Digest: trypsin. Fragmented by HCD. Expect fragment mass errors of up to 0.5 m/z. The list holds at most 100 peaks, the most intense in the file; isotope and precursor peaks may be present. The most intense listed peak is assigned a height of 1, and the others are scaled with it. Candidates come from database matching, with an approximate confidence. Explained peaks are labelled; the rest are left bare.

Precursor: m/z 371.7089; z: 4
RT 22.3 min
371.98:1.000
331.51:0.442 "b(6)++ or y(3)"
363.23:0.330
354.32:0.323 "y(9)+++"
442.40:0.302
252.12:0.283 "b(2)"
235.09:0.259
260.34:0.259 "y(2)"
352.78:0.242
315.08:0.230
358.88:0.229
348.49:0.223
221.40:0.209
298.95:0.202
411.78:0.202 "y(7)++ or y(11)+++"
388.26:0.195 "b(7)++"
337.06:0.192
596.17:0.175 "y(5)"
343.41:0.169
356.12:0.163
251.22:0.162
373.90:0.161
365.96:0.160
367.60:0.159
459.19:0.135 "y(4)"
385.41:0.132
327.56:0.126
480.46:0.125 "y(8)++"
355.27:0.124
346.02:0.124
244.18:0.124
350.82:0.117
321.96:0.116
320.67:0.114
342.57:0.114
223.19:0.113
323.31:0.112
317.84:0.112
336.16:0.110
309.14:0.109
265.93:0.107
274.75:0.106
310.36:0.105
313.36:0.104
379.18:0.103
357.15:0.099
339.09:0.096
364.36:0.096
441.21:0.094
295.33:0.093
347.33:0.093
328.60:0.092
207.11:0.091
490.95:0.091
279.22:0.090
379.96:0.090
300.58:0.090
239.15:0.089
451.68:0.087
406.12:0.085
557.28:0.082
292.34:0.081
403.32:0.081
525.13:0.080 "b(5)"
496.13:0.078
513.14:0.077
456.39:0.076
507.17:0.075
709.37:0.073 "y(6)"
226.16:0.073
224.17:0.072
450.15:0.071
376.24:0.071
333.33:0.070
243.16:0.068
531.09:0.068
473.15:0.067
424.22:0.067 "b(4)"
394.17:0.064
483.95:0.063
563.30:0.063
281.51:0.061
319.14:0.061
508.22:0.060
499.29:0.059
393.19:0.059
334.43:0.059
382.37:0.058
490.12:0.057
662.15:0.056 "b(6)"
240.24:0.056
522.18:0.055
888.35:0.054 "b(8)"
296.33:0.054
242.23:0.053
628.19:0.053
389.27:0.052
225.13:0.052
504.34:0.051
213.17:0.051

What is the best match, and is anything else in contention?
NHTATHLLHQALK
Certainty: secure